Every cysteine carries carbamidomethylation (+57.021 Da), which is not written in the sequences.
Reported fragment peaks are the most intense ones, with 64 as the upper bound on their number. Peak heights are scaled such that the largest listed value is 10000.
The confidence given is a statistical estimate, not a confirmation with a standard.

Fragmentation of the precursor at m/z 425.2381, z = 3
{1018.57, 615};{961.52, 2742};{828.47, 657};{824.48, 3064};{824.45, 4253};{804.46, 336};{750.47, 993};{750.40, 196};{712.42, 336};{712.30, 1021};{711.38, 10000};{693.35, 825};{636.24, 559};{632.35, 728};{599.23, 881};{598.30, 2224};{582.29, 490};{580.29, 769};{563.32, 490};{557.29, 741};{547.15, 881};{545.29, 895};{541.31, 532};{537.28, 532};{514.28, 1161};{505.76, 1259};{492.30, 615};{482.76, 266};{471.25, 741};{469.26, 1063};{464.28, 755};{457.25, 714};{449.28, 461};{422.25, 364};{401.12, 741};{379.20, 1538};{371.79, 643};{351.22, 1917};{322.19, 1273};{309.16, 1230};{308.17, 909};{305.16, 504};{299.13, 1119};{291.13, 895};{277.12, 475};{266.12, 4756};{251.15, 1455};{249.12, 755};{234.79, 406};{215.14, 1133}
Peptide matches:
#1 AIAGHLLEFFR - 99%
Modified residues: none
Formula: C61H92N16O14
Calculated monoisotopic mass: 1272.6979 Da
Precursor error: -4.2 ppm
Explained intensity: 51%
Bonds covered: 7 of 10
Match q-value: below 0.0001
Protein match: Succinyl-CoA:coenzyme A transferase (CCNA_03840, A0A0H3CG62)
Position in protein: 251-261
Species: Caulobacter vibrioides
Measured neutral mass: 1272.692 Da
Order taken from the database: A1-I2, A3-G4, F10-R11
Fragment assignments: 251.15 -> HL internal; 266.12 -> AGH internal; 291.13 -> y4-NH3++; 305.16 -> y2-NH3; 322.19 -> y2; 469.26 -> y3; 545.29 -> y9++; 563.32 -> b6; 580.29 -> y4-H2O; 598.30 -> y4; 711.38 -> y5; 824.45 -> y6; 961.52 -> y7

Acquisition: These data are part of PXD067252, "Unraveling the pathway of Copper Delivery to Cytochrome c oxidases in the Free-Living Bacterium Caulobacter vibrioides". The sample comes from Caulobacter vibrioides NA1000. Conditions of this sample: strain: NA1000; material: whole cells. Digested with trypsin. Spectra were acquired on timsTOF Pro.